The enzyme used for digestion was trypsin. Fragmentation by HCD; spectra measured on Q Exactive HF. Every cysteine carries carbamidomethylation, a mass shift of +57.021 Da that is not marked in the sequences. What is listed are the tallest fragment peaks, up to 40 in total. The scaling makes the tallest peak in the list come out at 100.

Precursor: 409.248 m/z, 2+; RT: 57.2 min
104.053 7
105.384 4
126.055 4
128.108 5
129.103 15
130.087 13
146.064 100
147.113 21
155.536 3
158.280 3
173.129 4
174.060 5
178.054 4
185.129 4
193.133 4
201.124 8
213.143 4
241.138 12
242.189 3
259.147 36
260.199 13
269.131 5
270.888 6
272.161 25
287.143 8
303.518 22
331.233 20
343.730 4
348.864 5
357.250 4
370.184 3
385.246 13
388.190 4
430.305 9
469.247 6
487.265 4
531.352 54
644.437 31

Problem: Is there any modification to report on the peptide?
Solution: Yes. On the peptide: acetylation on the N-terminus.

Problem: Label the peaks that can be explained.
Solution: {"y1": 147.113, "y2": 260.199, "y3": 331.233, "y4": 430.305, "y5": 531.352, "y6": 644.437, "b1": 174.060, "b2": 287.143, "b3": 388.190, "b4": 487.265, "y1-H2O": 129.103, "y1-NH3": 130.087, "y2-H2O": 242.189, "b2-H2O": 269.131, "b3-H2O": 370.184, "b4-H2O": 469.247, "a1": 146.064, "a2": 259.147, "int(TV-CO)": 173.129, "int(AI)": 185.129, "int(TV)": 201.124, "int(TVA)": 272.161, "int(LTVA)": 385.246, "imm M": 104.053}

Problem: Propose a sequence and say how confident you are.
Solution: (ac)-MLTVAIK - good, 85%

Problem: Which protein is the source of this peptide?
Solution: Small ribosomal subunit protein bS18 (rpsR, A0A3D9KB32, Cohnella phaseoli), residues 88 to 94 (other genes whose proteins hold it: 1).

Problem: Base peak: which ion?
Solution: The peak at m/z 146.064 belongs to a1, i.e. the first residue (M), charge 1+, minus CO.